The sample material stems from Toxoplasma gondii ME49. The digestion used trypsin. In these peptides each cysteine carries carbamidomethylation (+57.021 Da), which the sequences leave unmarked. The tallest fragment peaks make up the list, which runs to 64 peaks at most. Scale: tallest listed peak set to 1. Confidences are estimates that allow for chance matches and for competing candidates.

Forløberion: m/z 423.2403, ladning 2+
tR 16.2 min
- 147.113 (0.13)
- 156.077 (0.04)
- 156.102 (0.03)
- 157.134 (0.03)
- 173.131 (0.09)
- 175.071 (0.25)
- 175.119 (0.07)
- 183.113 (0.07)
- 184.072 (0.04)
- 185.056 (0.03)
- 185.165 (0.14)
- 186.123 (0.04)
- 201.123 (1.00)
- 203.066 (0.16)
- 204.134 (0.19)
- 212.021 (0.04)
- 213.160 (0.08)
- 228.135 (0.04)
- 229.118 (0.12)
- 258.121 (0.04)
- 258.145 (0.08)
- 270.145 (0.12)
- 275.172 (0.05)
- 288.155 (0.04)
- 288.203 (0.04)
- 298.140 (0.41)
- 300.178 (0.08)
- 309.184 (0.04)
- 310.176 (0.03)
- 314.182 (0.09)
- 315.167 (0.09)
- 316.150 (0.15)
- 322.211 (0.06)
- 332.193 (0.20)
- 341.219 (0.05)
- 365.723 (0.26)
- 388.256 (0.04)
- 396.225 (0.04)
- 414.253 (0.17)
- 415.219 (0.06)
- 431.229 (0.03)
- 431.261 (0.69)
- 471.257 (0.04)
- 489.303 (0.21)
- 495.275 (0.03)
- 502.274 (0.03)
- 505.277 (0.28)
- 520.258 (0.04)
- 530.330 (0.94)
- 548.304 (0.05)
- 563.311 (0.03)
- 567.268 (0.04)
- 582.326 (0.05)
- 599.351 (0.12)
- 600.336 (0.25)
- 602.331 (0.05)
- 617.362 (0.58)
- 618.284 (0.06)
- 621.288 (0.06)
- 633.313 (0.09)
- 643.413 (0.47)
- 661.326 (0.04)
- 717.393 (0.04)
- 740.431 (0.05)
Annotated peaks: 147.113 y1; 204.134 y2; 332.193 y3; 431.261 y4; 530.330 y5; 643.413 y6; 322.211 y6++; 365.723 y7++; 203.066 b2; 316.150 b3; 415.219 b4; 186.123 y2-H2O; 314.182 y3-H2O; 315.167 y3-NH3; 185.056 b2-H2O; 298.140 b3-H2O; 175.071 a2; 288.155 a3; 183.113 int SL-H2O; 185.165 int LV-CO; 201.123 int SL; 213.160 int LV; 228.135 int VQ
Match: DSLVVQGK, 99%
Mods: none
Precursor mass error: +0.7 ppm
Share of listed intensity explained: 62%
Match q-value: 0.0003
Order taken from the database: none